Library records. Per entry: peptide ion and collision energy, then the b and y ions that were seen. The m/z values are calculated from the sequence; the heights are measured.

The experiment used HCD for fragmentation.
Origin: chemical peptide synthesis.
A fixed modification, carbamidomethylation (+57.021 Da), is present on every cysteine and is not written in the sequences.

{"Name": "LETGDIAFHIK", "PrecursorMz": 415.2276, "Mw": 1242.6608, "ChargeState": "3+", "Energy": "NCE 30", "msms": [[147.113, 179, "y1"], [199.132, 12, "y3++"], [243.134, 466, "b2"], [260.197, 188, "y2"], [272.666, 31, "y4++"], [308.184, 76, "y5++"], [344.182, 25, "b3"], [364.726, 126, "y6++"], [397.256, 301, "y3"], [401.203, 15, "b4"], [422.240, 83, "y7++"], [450.751, 169, "y8++"], [501.274, 406, "y9++"], [516.230, 170, "b5"], [544.324, 578, "y4"], [565.796, 51, "y10++"], [615.361, 999, "y5"], [629.314, 47, "b6"], [728.445, 256, "y6"], [843.472, 185, "y7"], [900.494, 285, "y8"], [984.479, 11, "b9"], [1001.541, 15, "y9"]]}

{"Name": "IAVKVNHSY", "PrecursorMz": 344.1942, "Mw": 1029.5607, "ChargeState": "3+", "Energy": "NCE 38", "msms": [[182.081, 976, "y1"], [185.128, 183, "b2"], [269.113, 492, "y2"], [374.193, 172, "y6++"], [406.172, 999, "y3"], [520.215, 500, "y4"], [619.283, 401, "y5"], [747.378, 508, "y6"], [846.447, 26, "y7"]]}

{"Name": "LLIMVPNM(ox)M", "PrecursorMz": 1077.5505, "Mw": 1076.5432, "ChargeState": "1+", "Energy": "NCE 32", "msms": [[227.175, 182, "b2"], [297.094, 231, "y2"], [340.259, 338, "b3"], [411.137, 140, "y3"], [471.300, 87, "b4"], [508.189, 999, "y4"], [570.368, 14, "b5"], [607.258, 99, "y5"]]}

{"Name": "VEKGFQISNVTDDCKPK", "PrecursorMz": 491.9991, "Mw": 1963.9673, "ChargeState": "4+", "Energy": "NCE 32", "msms": [[147.113, 356, "y1"], [229.118, 245, "b2"], [244.166, 609, "y2"], [266.649, 124, "y4++"], [324.163, 167, "y5++"], [345.184, 200, "b6++"], [372.261, 95, "y3"], [381.676, 168, "y6++"], [401.727, 88, "b7++"], [426.212, 199, "y11+++"], [432.200, 426, "y7++"], [481.734, 290, "y8++"], [502.264, 167, "b9++"], [532.291, 659, "y4"], [538.756, 192, "y9++"], [551.798, 56, "b10++"], [561.303, 210, "b5"], [579.626, 65, "y15+++"], [582.272, 557, "y10++"], [638.814, 219, "y11++"], [647.318, 311, "y5"], [689.362, 559, "b6"], [762.345, 757, "y6"], [863.393, 999, "y7"], [962.461, 123, "y8"], [1003.521, 70, "b9"], [1076.504, 66, "y9"], [1163.536, 47, "y10"]]}

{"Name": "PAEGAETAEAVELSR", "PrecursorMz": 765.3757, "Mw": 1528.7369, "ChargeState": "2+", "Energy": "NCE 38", "msms": [[169.097, 785, "b2"], [175.119, 999, "y1"], [262.151, 91, "y2"], [298.140, 296, "b3"], [355.161, 250, "b4"], [375.235, 143, "y3"], [426.198, 77, "b5"], [504.278, 124, "y4"], [555.241, 57, "b6"], [603.346, 67, "y5"], [656.289, 60, "b7"], [674.383, 272, "y6"], [727.326, 65, "b8"], [803.426, 185, "y7"], [856.368, 43, "b9"], [874.463, 216, "y8"], [975.511, 307, "y9"], [1104.553, 257, "y10"], [1155.516, 58, "b12"], [1175.590, 112, "y11"], [1232.612, 262, "y12"], [1361.654, 229, "y13"], [1432.691, 154, "y14"]]}